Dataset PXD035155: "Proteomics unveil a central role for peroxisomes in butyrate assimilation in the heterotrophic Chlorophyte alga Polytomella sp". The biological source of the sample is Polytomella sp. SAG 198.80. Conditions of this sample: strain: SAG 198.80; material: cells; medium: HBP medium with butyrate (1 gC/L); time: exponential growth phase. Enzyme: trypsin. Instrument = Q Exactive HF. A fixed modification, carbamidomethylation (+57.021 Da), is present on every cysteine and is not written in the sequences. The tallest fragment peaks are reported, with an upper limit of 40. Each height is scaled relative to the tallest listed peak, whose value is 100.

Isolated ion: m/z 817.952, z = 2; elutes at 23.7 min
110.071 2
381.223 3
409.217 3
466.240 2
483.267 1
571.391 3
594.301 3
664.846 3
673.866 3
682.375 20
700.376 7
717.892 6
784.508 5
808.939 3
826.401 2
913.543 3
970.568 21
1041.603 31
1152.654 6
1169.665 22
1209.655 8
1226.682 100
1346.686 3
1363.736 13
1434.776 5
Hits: {"SLAHGQAGENVGLLIR": "99%"}
Modified residues: none
Share of listed intensity explained: 92%
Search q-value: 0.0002
Protein match: Elongation factor Tu (PPAR00522_LOCUS2079, A0A7S0UPJ5)
Measured neutral mass: 1633.889 Da
Peak annotations: {"571.39": "y5", "784.51": "y7", "913.54": "y8", "970.57": "y9", "1041.60": "y10", "1169.67": "y11", "1226.68": "y12", "1363.74": "y13", "682.38": "y13 2+", "1434.78": "y14", "717.89": "y14 2+", "409.22": "b4", "466.24": "b5", "594.30": "b6", "1209.66": "y12-NH3", "673.87": "y13-NH3 2+", "381.22": "a4", "808.94": "precursor-H2O 2+", "110.07": "imm H"}